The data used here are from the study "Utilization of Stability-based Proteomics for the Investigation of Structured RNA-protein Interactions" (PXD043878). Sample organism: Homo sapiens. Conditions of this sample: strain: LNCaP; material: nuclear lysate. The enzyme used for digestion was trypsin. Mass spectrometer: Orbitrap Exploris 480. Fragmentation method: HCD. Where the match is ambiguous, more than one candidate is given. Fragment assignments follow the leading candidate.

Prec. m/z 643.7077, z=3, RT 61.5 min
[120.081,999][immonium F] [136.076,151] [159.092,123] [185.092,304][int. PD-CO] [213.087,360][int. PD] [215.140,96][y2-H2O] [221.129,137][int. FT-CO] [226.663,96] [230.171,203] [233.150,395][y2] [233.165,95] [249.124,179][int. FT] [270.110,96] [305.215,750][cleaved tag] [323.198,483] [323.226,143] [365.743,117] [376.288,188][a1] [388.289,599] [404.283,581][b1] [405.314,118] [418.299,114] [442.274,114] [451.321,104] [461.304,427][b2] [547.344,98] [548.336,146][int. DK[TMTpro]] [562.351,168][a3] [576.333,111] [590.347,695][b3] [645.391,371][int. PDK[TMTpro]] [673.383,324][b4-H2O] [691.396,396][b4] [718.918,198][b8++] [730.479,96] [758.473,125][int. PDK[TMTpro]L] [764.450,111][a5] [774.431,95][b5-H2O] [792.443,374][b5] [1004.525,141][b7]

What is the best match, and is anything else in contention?
[TMTpro]-VGETTPDK[TMTpro]LFTL 0.99

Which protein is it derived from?
NADH dehydrogenase [ubiquinone] flavoprotein 2, mitochondrial (NDUFV2, P19404), residues 160 to 171.